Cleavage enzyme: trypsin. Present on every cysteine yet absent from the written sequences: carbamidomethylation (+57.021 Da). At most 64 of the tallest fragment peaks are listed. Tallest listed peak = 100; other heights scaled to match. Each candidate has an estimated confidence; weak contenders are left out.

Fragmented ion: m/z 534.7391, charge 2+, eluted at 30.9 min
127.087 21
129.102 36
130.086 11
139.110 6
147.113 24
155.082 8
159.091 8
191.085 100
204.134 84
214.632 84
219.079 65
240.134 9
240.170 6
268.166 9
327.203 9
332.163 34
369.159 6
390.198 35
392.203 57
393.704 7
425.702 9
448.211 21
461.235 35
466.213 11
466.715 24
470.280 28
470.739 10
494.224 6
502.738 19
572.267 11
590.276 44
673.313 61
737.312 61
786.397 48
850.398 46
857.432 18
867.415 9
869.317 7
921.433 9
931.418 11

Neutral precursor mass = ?
1067.464 Da; that is (m/z − 1.00728) times 2.

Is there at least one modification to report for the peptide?
Yes, the peptide is modified: oxidation on M1 and oxidation on M4.

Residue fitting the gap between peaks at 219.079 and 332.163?
The step is 113.084; leucine or isoleucine (L/I) has residue mass 113.084 and matches it.

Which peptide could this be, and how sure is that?
M(ox)ALM(ox)EAGEGK
Est. probability: 99%
Other candidates: nothing close

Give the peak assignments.
147.113: y1
204.134: y2
390.198: y4
461.235: y5
590.276: y6
737.312: y7
369.159: y7^2+
850.398: y8
425.702: y8^2+
921.433: y9
219.079: b2
332.163: b3
129.102: y1-18
130.086: y1-17
572.267: y6-18
673.313: y7-64
786.397: y8-64
393.704: y8-64^2+
857.432: y9-64
155.082: b2-64
268.166: b3-64
191.085: a2
502.738: parent-64^2+

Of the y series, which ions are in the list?
y1, y2, y4, y5, y6, y7, y8 and y9.

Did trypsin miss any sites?
No.